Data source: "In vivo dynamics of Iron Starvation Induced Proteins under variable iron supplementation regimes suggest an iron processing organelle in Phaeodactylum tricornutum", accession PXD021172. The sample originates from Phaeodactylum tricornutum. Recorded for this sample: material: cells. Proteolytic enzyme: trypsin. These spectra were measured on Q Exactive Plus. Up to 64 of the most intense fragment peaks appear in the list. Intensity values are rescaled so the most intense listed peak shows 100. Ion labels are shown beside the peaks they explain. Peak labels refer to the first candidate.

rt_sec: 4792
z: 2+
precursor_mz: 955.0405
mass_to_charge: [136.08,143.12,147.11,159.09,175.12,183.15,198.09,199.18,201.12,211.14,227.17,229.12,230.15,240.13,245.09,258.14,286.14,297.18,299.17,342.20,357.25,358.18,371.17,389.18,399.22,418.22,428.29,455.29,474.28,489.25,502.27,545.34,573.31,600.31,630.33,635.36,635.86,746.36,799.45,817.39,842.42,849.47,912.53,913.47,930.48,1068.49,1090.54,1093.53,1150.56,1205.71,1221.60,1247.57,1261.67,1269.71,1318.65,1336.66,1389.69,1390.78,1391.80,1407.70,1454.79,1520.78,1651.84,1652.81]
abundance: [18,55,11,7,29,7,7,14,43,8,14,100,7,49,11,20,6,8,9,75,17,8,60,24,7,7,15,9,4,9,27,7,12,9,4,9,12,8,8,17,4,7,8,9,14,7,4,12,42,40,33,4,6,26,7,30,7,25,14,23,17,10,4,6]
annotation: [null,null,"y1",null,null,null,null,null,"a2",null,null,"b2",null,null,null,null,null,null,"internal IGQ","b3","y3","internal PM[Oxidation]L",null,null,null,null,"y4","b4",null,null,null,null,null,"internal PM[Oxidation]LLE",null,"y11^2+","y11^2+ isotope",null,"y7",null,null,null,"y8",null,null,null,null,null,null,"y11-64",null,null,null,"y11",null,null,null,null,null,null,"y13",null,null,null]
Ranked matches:
1. DLLIGQPM[Oxidation]LLELEAPIK, probability 99%
Modifications: oxidation on M8
Formula: C87H149N19O26S
Theoretical neutral mass: 1908.0642 Da
Explained intensity: 37%
Bond coverage: 9 of 16
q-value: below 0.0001
Protein match: Serine/threonine-protein phosphatase (PHATRDRAFT_50645, B7FRF1)
Observed mass: 1908.066 Da
Order not shown by the fragments: D1-L2, G5-Q6, P7-L9, E11-E13, P15-I16